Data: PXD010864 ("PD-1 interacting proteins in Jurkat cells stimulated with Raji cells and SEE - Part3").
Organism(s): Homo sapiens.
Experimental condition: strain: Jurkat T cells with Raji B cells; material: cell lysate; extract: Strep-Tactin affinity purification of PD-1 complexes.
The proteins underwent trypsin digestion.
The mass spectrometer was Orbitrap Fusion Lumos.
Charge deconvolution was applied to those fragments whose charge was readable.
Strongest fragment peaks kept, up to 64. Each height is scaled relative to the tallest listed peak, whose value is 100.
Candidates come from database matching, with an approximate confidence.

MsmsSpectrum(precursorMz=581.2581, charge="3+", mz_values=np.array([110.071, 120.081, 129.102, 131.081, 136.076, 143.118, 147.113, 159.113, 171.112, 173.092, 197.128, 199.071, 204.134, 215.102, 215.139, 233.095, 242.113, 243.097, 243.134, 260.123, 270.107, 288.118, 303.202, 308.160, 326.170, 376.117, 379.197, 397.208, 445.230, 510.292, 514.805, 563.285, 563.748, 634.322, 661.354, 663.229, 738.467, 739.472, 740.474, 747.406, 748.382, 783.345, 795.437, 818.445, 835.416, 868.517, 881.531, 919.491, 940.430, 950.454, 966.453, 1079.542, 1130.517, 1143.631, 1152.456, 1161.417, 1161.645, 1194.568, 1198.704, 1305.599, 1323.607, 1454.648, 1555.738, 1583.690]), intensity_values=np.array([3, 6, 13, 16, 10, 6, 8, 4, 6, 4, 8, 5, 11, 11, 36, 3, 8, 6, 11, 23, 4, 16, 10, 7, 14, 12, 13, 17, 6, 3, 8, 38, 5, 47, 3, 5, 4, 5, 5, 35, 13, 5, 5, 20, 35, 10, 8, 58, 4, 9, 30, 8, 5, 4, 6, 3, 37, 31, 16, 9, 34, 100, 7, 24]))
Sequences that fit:
* (cam)-TEMEDLMSSKDDVGK | leaning
* TE(cam)MEDLMSSKDDVGK | doubtful
The fragments leave the site open.
Source protein: Myosin-9 (MYH9, P35579)
Observed mass: 1740.752 Da
Peak assignments, assuming the first:
  1454.65 y13
  835.42 y8
  1323.61 y12
  1194.57 y11
  966.45 y9
  1583.69 y14
  260.12 a2
  131.08 a1
  288.12 b2
  748.38 y7
  129.10 y1-H2O
  376.12 internal MED
  215.10 internal DV
  204.13 y2
  303.20 y3
  1305.60 y12-H2O
  147.11 y1
  1079.54 y10
  663.23 b5
  783.35 y14-H2O 2+
  270.11 b2-H2O
  661.35 y6